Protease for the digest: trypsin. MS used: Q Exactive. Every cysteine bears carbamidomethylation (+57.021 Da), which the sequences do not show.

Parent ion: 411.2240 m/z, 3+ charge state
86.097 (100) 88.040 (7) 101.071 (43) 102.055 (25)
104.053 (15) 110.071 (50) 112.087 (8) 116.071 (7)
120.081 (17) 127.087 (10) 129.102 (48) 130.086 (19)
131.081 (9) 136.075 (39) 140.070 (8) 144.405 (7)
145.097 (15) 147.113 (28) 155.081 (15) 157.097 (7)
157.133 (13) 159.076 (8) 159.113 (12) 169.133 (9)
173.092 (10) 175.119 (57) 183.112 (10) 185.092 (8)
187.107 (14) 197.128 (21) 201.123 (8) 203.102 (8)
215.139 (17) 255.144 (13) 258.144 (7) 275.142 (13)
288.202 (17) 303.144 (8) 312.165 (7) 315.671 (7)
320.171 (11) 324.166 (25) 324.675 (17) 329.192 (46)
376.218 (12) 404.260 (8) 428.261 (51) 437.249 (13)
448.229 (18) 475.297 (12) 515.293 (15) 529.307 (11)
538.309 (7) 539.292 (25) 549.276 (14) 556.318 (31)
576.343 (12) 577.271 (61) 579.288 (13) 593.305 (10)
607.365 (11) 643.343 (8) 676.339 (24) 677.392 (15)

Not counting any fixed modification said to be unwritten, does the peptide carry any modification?
No.

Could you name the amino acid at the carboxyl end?
Arginine (R)

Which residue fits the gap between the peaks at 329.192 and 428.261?
Taking the difference yields 99.069, in agreement with valine (V), residue mass 99.068.

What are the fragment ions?
* 175.119 = y(1)
* 329.192 = y(3)
* 428.261 = y(4)
* 556.318 = y(5)
* 320.171 = b(2)
* 448.229 = b(3)
* 577.271 = b(4)
* 676.339 = b(5)
* 255.144 = y(2)-17
* 312.165 = y(3)-17
* 539.292 = y(5)-17
* 303.144 = b(2)-17
* 549.276 = a(4)
* 101.071 = immonium Q
* 102.055 = immonium E
* 112.087 = immonium R-17
* 136.075 = immonium Y

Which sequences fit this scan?
YRQEVQVGPR
Conf.: near certain, 99%
Also possible: none